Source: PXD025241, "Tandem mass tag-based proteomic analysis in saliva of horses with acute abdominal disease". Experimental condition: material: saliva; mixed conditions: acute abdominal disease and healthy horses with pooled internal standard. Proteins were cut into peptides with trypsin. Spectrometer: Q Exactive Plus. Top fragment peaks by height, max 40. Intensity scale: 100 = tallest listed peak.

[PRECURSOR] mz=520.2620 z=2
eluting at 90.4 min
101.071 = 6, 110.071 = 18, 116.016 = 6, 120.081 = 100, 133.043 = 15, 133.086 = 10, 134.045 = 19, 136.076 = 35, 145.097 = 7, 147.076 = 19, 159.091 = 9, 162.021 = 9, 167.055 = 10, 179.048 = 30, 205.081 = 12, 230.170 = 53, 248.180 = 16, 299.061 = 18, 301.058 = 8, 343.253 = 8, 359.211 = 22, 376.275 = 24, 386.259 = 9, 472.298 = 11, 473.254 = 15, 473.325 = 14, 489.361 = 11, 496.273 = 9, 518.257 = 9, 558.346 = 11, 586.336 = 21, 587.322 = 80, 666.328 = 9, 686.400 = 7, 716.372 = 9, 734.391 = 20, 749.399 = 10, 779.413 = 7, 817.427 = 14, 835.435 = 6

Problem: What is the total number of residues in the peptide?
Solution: Residue count: 7.

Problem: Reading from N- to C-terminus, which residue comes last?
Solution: That is aspartate (D).

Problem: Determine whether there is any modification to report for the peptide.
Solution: Yes, it bears a TMT 6/10/11-plex tag on the N-terminus.

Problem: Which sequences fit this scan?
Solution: [TMT6plex]-ELDFTAD - 0.99

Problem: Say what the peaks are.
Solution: y1 (134.045) | y2 (205.081) | b1 (359.211) | b2 (472.298) | b3 (587.322) | b4 (734.391) | b5 (835.435) | b5-H2O (817.427) | imm. F (120.081) | whole tag (230.170)

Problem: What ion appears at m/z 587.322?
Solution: m/z 587.322, ion b3, the first 3 residues (ELD), charge 1+.

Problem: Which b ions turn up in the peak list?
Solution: b1, b2, b3, b4 and b5.

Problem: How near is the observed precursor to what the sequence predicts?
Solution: The calculated m/z equals 520.2609; accordingly, the error equals +2.1 ppm.